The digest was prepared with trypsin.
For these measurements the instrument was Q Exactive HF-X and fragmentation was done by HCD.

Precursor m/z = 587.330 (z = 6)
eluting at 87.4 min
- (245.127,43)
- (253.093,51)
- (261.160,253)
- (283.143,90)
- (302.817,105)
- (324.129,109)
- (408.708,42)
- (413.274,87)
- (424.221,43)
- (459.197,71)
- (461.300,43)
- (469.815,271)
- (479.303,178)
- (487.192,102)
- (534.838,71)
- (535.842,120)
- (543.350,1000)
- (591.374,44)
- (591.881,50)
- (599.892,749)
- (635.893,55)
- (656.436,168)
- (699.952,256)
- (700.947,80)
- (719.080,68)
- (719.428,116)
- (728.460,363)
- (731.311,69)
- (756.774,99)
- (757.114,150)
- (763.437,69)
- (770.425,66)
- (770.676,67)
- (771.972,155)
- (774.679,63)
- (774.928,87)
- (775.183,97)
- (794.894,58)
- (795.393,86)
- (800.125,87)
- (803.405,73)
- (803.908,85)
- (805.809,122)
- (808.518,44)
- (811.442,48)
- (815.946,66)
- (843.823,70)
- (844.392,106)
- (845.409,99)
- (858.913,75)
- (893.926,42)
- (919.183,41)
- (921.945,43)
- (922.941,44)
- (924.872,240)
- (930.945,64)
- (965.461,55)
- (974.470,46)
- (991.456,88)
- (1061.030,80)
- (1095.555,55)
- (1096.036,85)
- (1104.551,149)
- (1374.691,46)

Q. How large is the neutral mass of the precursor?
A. 3517.936 Da, obtained as 6 × (m/z − 1.00728).

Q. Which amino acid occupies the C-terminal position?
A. K, that is, lysine.

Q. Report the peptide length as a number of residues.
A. Length: 30 residues.

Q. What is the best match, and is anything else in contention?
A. LFYADHPFIFLVRDNQSGSLLFIGRLVRPK
Assignment confidence: 0.99

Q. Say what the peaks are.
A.
- internal-PF, 245.127
- internal-DH, 253.093
- b2, 261.160
- internal-ADH, 324.129
- y7^2, 413.274
- b3, 424.221
- y8-NH3^2, 461.300
- y8^2, 469.815
- internal-YADH, 487.192
- y9-NH3^2, 534.838
- y9^2, 543.350
- y10-NH3^2, 591.374
- y10-NH3^2+i, 591.881
- y10^2, 599.892
- y11^2, 656.436
- y12^2, 699.952
- y19^3, 719.080
- y13^2, 728.460
- y20^3, 756.774
- y20^3+i, 757.114
- y14^2, 771.972
- y21^3, 805.809
- y7-NH3, 808.518
- b7, 844.392
- y24^3, 924.872
- b8, 991.456
- b18^2, 1061.030
- b19-H2O^2, 1095.555
- b19-NH3^2, 1096.036
- b9, 1104.551